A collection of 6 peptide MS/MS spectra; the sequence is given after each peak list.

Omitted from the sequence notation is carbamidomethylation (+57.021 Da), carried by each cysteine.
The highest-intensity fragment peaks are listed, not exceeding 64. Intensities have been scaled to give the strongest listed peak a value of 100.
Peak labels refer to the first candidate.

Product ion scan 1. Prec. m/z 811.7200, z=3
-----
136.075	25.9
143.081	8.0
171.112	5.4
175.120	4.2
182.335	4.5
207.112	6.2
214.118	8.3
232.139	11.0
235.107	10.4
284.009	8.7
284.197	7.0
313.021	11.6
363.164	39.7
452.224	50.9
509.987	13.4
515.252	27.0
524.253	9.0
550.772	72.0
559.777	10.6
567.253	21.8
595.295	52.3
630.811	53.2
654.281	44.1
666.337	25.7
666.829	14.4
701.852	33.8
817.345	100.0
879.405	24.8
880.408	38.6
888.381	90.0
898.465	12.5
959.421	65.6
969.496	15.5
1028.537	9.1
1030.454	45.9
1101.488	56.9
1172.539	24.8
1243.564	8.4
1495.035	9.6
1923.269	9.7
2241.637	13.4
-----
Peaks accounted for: 136.075 -> Imm-Y | 143.081 -> int(AA) | 175.120 -> y1 | 207.112 -> a2 | 214.118 -> int(AAA) | 232.139 -> y2 | 235.107 -> b2 | 363.164 -> b3 | 452.224 -> y4 | 567.253 -> y5 | 654.281 -> y6 | 817.345 -> y7 | 888.381 -> y8 | 959.421 -> y9 | 1030.454 -> y10 | 1101.488 -> y11 | 1172.539 -> y12 | 1243.564 -> y13
Candidate peptides:
1) YAQPATATAATAAAAAAAAYSDGYGR picked at isotope +1 (probable)

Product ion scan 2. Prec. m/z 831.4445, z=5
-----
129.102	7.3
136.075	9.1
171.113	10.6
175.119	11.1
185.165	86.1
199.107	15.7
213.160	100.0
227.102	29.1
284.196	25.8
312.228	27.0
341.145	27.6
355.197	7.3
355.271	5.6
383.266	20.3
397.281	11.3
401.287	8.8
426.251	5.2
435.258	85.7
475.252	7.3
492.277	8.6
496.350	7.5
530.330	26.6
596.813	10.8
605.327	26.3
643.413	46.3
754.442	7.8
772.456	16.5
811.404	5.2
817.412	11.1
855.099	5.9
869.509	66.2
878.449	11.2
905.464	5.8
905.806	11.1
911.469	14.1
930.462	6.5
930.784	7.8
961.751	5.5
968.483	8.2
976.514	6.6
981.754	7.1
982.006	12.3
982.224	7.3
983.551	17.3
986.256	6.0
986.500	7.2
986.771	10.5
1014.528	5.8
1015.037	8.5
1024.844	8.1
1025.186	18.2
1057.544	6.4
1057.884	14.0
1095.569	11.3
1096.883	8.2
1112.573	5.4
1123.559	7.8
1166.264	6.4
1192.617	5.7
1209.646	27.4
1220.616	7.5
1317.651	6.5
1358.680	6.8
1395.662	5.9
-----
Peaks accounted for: 136.075 -> Imm-Y | 171.113 -> int(VA) | 175.119 -> y1 | 185.165 -> a2 | 199.107 -> int(TP) | 213.160 -> b2 | 227.102 -> int(EP) | 284.196 -> int(LVA) | 312.228 -> b3 | 341.145 -> int(PEN) | 355.197 -> int(PEK) | 355.271 -> a4 | 383.266 -> b4 | 397.281 -> int(LVAL) | 401.287 -> y3 | 426.251 -> y7-H2O++ | 435.258 -> y7++ | 492.277 -> y8++ | 496.350 -> b5 | 530.330 -> y4 | 596.813 -> y10-NH3++ | 605.327 -> y10++ | 643.413 -> y5 | 754.442 -> y6-H2O | 772.456 -> y6 | 869.509 -> y7 | 983.551 -> y8 | 1095.569 -> b30+++ | 1192.617 -> y10-NH3 | 1209.646 -> y10
Candidate peptides:
1) VLVALYEEPEKPNSALDFLKHHLGAATPENPEIELLR (probable)

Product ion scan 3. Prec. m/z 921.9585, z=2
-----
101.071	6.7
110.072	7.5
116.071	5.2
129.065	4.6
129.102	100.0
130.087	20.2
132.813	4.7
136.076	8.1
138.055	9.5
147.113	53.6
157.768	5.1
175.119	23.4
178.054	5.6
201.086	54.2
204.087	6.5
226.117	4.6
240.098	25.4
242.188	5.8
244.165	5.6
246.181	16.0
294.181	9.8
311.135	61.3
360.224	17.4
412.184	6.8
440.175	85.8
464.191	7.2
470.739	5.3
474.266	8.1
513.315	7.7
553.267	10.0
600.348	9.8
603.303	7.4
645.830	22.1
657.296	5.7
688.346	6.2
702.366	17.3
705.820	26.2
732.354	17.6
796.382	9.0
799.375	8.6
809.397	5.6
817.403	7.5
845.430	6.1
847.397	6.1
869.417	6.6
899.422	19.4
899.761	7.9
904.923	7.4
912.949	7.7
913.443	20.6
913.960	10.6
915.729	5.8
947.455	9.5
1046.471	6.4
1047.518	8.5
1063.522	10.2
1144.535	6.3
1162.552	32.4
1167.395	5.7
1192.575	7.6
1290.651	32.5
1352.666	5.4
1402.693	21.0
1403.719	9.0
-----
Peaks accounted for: 101.071 -> Imm-Q | 129.102 -> y1-H2O | 130.087 -> y1-NH3 | 147.113 -> y1 | 201.086 -> int(AE) | 240.098 -> b2 | 242.188 -> int(IK) | 246.181 -> y2 | 311.135 -> b3 | 360.224 -> y3 | 412.184 -> a4 | 440.175 -> b4 | 474.266 -> y4 | 553.267 -> b5 | 603.303 -> y5 | 645.830 -> y11++ | 702.366 -> y12++ | 732.354 -> y6 | 796.382 -> b7 | 799.375 -> b14++ | 845.430 -> y7 | 912.949 -> prec-H2O++ | 913.443 -> prec-NH3++ | 1047.518 -> y9 | 1144.535 -> y10-H2O | 1162.552 -> y10 | 1290.651 -> y11 | 1403.719 -> y12
Candidate peptides:
1) (-17.03)-QQAEIKDTTLEENNVK (secure)

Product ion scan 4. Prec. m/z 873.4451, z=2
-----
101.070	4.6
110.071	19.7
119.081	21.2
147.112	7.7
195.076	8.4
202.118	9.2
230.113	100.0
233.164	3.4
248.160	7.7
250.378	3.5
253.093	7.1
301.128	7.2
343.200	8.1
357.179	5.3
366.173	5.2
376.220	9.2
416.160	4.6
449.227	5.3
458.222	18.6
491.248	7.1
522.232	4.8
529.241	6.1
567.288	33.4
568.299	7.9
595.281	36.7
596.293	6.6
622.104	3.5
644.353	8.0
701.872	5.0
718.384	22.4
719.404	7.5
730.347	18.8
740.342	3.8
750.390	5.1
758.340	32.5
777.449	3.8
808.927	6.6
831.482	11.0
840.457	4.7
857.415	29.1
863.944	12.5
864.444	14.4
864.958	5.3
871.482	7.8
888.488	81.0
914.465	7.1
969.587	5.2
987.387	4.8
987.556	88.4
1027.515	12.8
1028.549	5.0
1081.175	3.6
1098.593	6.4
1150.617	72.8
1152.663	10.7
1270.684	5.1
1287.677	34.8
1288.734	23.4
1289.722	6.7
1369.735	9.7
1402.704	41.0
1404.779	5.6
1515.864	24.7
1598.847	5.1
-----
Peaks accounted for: 101.070 -> Imm-Q | 110.071 -> Imm-H | 147.112 -> y1 | 202.118 -> a2 | 230.113 -> b2 | 248.160 -> y2 | 253.093 -> int(DH) | 301.128 -> int(HY) | 343.200 -> b3 | 357.179 -> int(QID) | 376.220 -> y3 | 458.222 -> b4 | 491.248 -> y4 | 529.241 -> int(IDHY) | 567.288 -> a5 | 595.281 -> b5 | 644.353 -> y11++ | 718.384 -> y6 | 730.347 -> a6 | 740.342 -> b6-H2O | 758.340 -> b6 | 857.415 -> b7 | 863.944 -> prec-H2O++ | 864.444 -> prec-NH3++ | 888.488 -> y8 | 987.556 -> y9 | 1027.515 -> b9 | 1150.617 -> y10 | 1287.677 -> y11 | 1402.704 -> y12
Candidate peptides:
1) TQIDHYVGIARDQTK picked at isotope +1 (probable)

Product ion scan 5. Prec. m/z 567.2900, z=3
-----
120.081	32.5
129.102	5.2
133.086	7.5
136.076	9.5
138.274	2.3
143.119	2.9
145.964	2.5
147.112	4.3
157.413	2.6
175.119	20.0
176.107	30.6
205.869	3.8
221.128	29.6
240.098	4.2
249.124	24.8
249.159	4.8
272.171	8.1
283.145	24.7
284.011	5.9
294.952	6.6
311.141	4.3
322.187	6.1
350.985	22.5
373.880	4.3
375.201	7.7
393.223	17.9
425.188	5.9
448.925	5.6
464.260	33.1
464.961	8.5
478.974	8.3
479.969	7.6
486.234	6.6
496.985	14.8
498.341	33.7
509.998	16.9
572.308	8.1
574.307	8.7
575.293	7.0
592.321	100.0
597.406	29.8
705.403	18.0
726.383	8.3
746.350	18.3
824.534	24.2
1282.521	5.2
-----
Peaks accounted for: 120.081 -> Imm-F | 175.119 -> y1 | 221.128 -> a2 | 249.124 -> b2 | 322.187 -> y2 | 393.223 -> y3 | 464.260 -> y4 | 486.234 -> b5-H2O | 575.293 -> y5-NH3 | 592.321 -> y5 | 705.403 -> y6
Candidate peptides:
1) FTPGTFTNQIQAAFR picked at isotope +1 (probable)

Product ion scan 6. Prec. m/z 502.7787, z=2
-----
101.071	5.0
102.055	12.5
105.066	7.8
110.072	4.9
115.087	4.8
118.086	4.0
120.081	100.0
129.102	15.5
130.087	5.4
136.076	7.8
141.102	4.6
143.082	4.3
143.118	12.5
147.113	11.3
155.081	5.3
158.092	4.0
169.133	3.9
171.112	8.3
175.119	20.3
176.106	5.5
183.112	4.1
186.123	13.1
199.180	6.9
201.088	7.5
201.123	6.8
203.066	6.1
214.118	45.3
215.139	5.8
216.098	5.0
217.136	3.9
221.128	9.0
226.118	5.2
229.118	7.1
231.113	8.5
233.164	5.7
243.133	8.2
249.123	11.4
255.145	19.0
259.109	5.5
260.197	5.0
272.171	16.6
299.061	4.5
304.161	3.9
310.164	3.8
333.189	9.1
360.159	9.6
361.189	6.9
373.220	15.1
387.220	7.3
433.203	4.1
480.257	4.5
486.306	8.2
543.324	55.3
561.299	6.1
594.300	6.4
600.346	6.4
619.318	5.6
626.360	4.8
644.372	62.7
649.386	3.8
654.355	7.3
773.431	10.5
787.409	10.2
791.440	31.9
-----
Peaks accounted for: 120.081 -> Imm-F | 143.118 -> int(GL-CO) | 158.092 -> y1-NH3 | 171.112 -> int(GL) | 175.119 -> y1 | 186.123 -> a2 | 214.118 -> b2 | 215.139 -> int(LT) | 221.128 -> int(FT-CO) | 231.113 -> int(FT-H2O) | 249.123 -> int(FT) | 255.145 -> y2-NH3 | 272.171 -> y2 | 333.189 -> a3 | 361.189 -> b3 | 373.220 -> y3 | 387.220 -> y7-H2O++ | 486.306 -> y4 | 543.324 -> y5 | 626.360 -> y6-H2O | 644.372 -> y6 | 773.431 -> y7-H2O | 791.440 -> y7
Candidate peptides:
1) (+43.01)-GLFTGLTPR (secure)

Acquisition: Biological source: Homo sapiens. Proteolysis was carried out with trypsin. Ion dissociation was performed by HCD.